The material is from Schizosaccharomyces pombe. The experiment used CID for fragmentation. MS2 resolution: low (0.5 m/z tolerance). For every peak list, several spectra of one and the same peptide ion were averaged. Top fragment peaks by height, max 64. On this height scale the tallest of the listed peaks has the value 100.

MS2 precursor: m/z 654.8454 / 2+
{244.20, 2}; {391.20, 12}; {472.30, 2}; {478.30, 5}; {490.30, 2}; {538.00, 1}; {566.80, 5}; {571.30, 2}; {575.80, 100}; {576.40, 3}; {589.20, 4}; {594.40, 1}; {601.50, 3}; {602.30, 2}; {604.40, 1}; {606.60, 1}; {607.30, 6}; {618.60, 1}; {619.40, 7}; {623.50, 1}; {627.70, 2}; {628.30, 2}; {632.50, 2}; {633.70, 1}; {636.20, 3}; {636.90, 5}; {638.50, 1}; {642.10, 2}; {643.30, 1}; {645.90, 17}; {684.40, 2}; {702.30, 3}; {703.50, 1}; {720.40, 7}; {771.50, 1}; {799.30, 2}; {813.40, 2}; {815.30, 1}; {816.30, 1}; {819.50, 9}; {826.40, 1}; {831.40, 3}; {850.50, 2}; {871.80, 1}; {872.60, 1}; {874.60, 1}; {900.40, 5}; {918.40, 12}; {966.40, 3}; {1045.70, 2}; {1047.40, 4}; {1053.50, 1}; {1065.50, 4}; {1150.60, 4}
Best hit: ASPSFVIESFPK (almost certain)
Modified residues: none; Theoretical neutral mass: 1307.6762 Da; Share of listed intensity explained: 77%; Taxon: Schizosaccharomyces pombe
Peaks accounted for: 244.20 y2; 391.20 y3; 472.30 b5-H2O; 478.30 y4; 566.80 y10-H2O++; 571.30 b6-H2O; 575.80 y10++; 607.30 y5; 619.40 y11++; 645.90 precursor-H2O++; 720.40 y6; 819.50 y7; 831.40 b8; 900.40 b9-H2O; 918.40 b9; 966.40 y8; 1047.40 b10-H2O; 1065.50 b10; 1150.60 y10